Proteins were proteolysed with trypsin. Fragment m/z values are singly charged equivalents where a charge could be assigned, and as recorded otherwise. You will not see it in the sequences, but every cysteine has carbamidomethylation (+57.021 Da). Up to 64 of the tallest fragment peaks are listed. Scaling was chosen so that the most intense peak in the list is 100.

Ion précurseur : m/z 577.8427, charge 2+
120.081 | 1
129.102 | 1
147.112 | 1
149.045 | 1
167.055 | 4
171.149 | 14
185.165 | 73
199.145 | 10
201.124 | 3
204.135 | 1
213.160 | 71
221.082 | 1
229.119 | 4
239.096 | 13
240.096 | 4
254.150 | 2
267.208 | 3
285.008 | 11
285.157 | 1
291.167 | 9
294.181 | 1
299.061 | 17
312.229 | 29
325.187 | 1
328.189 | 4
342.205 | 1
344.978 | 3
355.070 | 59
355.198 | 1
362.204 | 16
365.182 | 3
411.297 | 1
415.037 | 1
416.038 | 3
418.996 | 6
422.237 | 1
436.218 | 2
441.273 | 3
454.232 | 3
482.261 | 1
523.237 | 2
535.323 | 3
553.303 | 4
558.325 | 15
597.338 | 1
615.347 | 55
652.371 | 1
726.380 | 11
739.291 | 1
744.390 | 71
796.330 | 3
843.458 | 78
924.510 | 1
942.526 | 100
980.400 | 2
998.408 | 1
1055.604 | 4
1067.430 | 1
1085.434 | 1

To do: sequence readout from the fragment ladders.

The neutral mass is 1153.671 Da for the 2+ precursor at m/z 577.8427.

y ions read from the C-terminal end; the starting point is water plus a proton (19.018):
y1 147.112: +128.094 = K
y2 204.135: +57.023 = G
y3 291.167: +87.032 = S
y4 362.204: +71.037 = A
y6 558.325: +196.121 = a gap that could be P + V
y7 615.347: +57.022 = G
y8 744.390: +129.043 = E
y9 843.458: +99.068 = V
y10 942.526: +99.068 = V
y11 1055.604: +113.078 = L/I
Step from the final y ion to the whole peptide (MH+): 99.07 = V

b series from the N-terminal end, starting value H+ (1.007):
b2 213.160: +212.153 = a gap that could be L/I + V
b3 312.229: +99.069 = V
b4 411.297: +99.068 = V

The steps fix VLVVEG<196.121>ASGK, where a mass stands for residues that they leave open. Any L could be I.

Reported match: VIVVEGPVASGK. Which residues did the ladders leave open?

196.121 = PV (calculated 196.121)
The peptide's calculated mass is 1153.671 Da.

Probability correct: 99%
Annotated peaks:
| m/z | ion |
|---|---|
| 147.112 | y1 |
| 204.135 | y2 |
| 291.167 | y3 |
| 362.204 | y4 |
| 558.325 | y6 |
| 615.347 | y7 |
| 744.390 | y8 |
| 843.458 | y9 |
| 422.237 | y9(2+) |
| 942.526 | y10 |
| 1055.604 | y11 |
| 213.160 | b2 |
| 312.229 | b3 |
| 411.297 | b4 |
| 129.102 | y1-H2O |
| 597.338 | y7-H2O |
| 726.380 | y8-H2O |
| 924.510 | y10-H2O |
| 185.165 | a2 |
| 171.149 | internal-VV-CO |
| 199.145 | internal-VV |
| 201.124 | internal-VE-CO |
| 229.119 | internal-VE |
| 254.150 | internal-GPV |
| 325.187 | internal-GPVA |
| 328.189 | internal-VVE |
| 355.198 | internal-PVAS |
| 441.273 | internal-IVVE |